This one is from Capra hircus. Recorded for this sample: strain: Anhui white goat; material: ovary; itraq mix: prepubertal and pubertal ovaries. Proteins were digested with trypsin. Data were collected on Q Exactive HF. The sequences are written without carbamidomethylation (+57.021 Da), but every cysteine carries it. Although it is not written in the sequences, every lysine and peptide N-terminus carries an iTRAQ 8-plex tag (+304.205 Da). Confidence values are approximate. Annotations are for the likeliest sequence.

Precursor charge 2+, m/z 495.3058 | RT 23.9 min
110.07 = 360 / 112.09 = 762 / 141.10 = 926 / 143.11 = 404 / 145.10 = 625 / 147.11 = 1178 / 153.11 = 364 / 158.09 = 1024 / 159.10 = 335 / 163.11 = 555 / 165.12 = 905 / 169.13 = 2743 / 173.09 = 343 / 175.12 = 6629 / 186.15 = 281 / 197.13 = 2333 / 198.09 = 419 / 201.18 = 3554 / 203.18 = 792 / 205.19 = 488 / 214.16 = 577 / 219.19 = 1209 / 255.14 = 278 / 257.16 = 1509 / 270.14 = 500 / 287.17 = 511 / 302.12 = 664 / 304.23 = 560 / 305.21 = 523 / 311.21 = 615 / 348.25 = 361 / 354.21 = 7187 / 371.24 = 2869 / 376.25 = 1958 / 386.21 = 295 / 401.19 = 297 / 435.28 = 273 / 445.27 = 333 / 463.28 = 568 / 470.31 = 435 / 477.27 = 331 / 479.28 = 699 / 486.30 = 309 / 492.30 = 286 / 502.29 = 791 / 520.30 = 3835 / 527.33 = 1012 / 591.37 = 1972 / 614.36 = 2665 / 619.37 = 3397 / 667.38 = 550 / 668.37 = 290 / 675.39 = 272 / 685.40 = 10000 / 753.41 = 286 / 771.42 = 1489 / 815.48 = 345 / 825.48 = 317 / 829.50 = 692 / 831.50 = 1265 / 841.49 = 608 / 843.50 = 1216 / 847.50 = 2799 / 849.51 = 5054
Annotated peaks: 175.12 (y_1 +R), 371.24 (y_3 +PV), 470.31 (y_4 +V), 527.33 (y_5 +G), 463.28 (b_2 +TG), 520.30 (b_3 +G), 619.37 (b_4 +V), 158.09 (y_1-NH3), 257.16 (y_2-NH3), 354.21 (y_3-NH3), 445.27 (b_2-H2O), 502.29 (b_3-H2O), 435.28 (a_2), 492.30 (a_3), 591.37 (a_4), 486.30 (parent-H2O++), 112.09 (imm. R-NH3), 305.21 (cleaved tag)
Shortlist:
1) TGGVPVR (75%)
2) ASVGPVR (20%)
More than one sequence is compatible with the scan.